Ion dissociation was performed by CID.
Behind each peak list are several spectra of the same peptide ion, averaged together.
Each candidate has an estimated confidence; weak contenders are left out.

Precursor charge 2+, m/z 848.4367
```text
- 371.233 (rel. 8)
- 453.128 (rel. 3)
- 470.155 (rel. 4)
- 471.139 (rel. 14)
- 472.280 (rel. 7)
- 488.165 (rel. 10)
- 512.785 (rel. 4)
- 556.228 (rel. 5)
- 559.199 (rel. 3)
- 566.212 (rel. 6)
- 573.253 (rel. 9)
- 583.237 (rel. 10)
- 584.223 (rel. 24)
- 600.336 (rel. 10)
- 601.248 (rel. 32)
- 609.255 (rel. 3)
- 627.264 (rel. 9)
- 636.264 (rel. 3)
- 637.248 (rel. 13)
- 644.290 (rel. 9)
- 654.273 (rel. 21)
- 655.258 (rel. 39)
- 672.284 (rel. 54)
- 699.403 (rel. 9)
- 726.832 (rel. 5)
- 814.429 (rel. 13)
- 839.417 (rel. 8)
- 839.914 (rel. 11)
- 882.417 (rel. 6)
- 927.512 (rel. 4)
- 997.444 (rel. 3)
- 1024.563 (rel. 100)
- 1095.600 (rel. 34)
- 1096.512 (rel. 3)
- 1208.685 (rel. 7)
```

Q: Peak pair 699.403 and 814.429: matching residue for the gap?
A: The peaks are 115.026 apart, matching aspartate (D) with residue mass 115.027.

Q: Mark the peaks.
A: 371.233 is y3 +PVR, 472.280 is y4 +T, 600.336 is y5 +Q, 699.403 is y6 +V, 814.429 is y7 +D, 927.512 is y8 +I, 1024.563 is y9 +P, 512.785 is y9(2+), 1095.600 is y10 +A, 1208.685 is y11 +L, 488.165 is b6, 601.248 is b7 +L, 672.284 is b8 +A, 882.417 is b10 +PI, 997.444 is b11 +D, 1096.512 is b12 +V, 470.155 is b6-18, 471.139 is b6-17, 583.237 is b7-18, 584.223 is b7-17, 654.273 is b8-18, 655.258 is b8-17, 573.253 is a7, 644.290 is a8, 839.417 is parent-18(2+), 839.914 is parent-17(2+)

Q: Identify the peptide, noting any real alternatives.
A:
1. SGGDGNLAPIDVQTPVR: 0.99

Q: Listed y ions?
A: y3, y4, y5, y6, y7, y8, y9, y10 and y11.

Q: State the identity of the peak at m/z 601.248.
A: m/z 601.248 represents b7, namely the first 7 residues (SGGDGNL), charge 1+.

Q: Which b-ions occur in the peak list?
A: b6, b7, b8, b10, b11 and b12.